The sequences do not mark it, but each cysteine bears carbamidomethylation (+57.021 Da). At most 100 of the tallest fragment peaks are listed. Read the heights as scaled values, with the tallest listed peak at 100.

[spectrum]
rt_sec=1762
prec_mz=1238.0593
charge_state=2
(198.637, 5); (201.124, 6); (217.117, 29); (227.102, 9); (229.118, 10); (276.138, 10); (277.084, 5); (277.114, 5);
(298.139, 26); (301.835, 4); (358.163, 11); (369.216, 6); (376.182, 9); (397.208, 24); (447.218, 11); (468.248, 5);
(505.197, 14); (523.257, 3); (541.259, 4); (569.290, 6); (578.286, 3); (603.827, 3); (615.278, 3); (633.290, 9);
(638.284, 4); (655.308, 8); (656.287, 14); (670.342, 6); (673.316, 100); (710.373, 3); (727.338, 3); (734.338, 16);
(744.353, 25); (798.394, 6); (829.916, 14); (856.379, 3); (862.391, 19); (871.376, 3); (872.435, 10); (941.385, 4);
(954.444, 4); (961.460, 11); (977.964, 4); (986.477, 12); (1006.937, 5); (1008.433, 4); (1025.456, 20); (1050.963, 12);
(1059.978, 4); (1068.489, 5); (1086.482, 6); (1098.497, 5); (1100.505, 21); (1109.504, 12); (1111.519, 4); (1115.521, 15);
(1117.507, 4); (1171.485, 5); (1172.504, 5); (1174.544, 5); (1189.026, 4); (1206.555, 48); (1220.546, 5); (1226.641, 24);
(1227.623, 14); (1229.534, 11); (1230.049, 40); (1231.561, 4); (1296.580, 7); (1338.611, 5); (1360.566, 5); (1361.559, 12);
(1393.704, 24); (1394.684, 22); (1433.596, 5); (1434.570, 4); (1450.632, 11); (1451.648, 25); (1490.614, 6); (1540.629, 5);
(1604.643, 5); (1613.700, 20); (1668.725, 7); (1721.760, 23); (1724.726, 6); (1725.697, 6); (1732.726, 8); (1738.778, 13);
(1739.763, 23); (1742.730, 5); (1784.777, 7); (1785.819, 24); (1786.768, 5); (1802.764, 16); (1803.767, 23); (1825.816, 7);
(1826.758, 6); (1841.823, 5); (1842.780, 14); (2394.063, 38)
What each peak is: y3 = 277.114, y4 = 376.182, y5 = 447.218, y7 = 673.316, y8 = 744.353, y9 = 872.435, y10 = 986.477, y11 = 1115.521, y14 = 1450.632, y15 = 1613.700, y16 2+ = 871.376, y17 = 1842.780, b2 = 229.118, b3 = 358.163, b4 = 505.197, b5 = 633.290, b6 = 734.338, b7 = 862.391, b8 = 1025.456, b11 = 1360.566, b15 = 1802.764, y7-H2O = 655.308, y7-NH3 = 656.287, y8-NH3 = 727.338, y11-NH3 = 1098.497, y14-NH3 = 1433.596, y16-NH3 = 1724.726, y17-NH3 = 1825.816, y19-NH3 2+ = 1050.963, b5-CH4SO = 569.290, b5-H2O = 615.278, b6-CH4SO = 670.342, b7-CH4SO = 798.394, b8-CH4SO = 961.460, b8-NH3 = 1008.433, b15-CH4SO = 1738.778, b15-H2O = 1784.777, a2 = 201.124, precursor-NH3 2+ = 1229.534, internal APE = 298.139, internal PEAV = 397.208, internal PEAVGS = 541.259, b15 13C = 1803.767
Putative peptide: VEEM(ox)KTQYGYDENKAPEAVGSN, very strong
Modified residues: oxidation on M4 | Chemical formula: C104H159N27O41S | Theoretical neutral mass: 2474.0907 Da | Error: +5.4 ppm | Share of listed intensity explained: 48% | Organism: Sordaria macrospora | Observed mass: 2474.104 Da

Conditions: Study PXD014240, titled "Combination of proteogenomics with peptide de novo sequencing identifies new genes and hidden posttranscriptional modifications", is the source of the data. Sample source (organism): Sordaria macrospora. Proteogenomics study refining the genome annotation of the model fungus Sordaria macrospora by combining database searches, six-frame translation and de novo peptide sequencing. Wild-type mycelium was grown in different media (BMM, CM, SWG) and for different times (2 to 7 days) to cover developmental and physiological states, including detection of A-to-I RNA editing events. Experimental condition: strain: R19027 (wild type); genotype: wild type; genome: PRJNA391581; material: mycelium; time: 7 days; medium: BMM liquid medium; method: trypsin digestion, pH 8. The digesting enzyme was trypsin.